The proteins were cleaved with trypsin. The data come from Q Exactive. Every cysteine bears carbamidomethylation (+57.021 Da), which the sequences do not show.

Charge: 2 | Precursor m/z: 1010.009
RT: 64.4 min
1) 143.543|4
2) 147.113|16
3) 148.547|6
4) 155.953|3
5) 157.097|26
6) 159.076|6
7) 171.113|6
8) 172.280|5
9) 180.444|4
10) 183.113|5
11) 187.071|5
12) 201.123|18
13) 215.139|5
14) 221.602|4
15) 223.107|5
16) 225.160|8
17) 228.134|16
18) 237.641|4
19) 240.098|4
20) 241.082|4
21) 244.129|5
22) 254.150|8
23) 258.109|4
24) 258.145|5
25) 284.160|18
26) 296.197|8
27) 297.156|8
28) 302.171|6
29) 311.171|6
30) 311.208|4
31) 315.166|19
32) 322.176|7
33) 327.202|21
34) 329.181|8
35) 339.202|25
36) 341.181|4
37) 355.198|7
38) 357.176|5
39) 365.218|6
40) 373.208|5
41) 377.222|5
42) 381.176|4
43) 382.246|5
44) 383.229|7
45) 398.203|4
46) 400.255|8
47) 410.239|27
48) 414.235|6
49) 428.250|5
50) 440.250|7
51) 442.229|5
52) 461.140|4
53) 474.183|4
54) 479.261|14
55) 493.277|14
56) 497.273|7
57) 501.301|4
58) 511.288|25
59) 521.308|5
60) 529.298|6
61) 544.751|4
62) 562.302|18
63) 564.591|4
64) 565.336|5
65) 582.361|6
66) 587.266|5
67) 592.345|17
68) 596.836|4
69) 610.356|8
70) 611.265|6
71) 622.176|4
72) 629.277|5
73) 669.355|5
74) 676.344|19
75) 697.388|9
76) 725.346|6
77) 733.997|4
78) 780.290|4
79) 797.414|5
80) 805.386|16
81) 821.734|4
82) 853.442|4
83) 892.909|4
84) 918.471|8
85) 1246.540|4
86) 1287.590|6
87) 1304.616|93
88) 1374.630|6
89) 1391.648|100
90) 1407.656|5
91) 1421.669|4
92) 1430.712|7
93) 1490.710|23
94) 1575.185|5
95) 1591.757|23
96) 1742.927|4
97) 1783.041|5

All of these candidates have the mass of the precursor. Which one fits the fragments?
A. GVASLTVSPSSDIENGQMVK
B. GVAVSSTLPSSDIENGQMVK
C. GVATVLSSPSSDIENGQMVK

Answer: A

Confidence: secure
Matched peaks: 147.113 is y1, 157.097 is b2, 159.076 is int. AS, 171.113 is int. VA, 183.113 is int. SL-H2O, 201.123 is int. SL, 215.139 is int. LT, 228.134 is b3, 258.145 is int. VAS, 284.160 is int. VSP, 297.156 is b4-H2O, 302.171 is int. SLT, 315.166 is b4, 357.176 is int. IEN, 373.208 is int. ASLT, 377.222 is y3, 400.255 is a5, 410.239 is b5-H2O, 428.250 is b5, 501.301 is a6, 511.288 is b6-H2O, 529.298 is b6, 562.302 is y5, 610.356 is b7-H2O, 629.277 is int. PSSDIE, 676.344 is y6, 697.388 is b8-H2O, 805.386 is y7, 918.471 is y8, 1287.590 is y12-NH3, 1304.616 is y12, 1374.630 is y13-NH3, 1391.648 is y13, 1490.710 is y14, 1591.757 is y15